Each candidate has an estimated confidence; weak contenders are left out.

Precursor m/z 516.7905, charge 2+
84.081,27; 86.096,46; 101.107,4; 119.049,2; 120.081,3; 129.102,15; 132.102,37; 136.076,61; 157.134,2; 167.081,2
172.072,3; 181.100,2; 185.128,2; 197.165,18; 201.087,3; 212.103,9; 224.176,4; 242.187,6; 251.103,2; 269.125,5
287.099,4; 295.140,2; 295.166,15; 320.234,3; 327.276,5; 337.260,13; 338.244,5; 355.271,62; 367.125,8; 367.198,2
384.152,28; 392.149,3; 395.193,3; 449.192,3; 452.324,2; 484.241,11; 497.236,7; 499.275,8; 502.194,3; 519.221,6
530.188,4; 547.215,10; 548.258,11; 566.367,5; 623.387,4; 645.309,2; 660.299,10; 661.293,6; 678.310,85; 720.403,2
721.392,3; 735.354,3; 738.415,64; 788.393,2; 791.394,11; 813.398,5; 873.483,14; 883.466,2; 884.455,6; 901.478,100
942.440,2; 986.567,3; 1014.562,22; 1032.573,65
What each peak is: 132.102: y(1); 295.166: y(2); 678.310: y(6); 791.394: y(7); 242.187: b(2); 355.271: b(3); 452.324: b(4); 566.367: b(5); 623.387: b(6); 738.415: b(7); 901.478: b(8); 660.299: y(6)-H2O; 224.176: b(2)-H2O; 337.260: b(3)-H2O; 338.244: b(3)-NH3; 720.403: b(7)-H2O; 721.392: b(7)-NH3; 883.466: b(8)-H2O; 884.455: b(8)-NH3; 101.107: a(1); 327.276: a(3); 873.483: a(8); 1032.573: parent; 172.072: internal NG; 212.103: internal PN; 269.125: internal PNG; 287.099: internal NGD; 384.152: internal PNGD; 547.215: internal PNGDY; 84.081: K-NH3 immonium; 86.096: L/I immonium; 136.076: Y immonium
Peptide matches:
* KLLPNGDYL (prob. 99%)
Chemical formula: C48H77N11O14 | Calculated mass: 1031.5651 Da | Backbone bonds with an ion: 7 of 8 | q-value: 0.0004 | From protein: Insulin receptor substrate 2 (IRS2, Q9Y4H2) | Protein's organism: Homo sapiens

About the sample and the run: Taxonomy: Homo sapiens. The sample: run type: fraction series; strain: SK-N-MC expressing HLA-A*02:01; material: cells; health: Ewing sarcoma; treatment: untreated; extract: HLA class I peptides (bb7.2 immunoprecipitation); fraction: 2. Enzyme: none (no digestion step). Run on Orbitrap Fusion.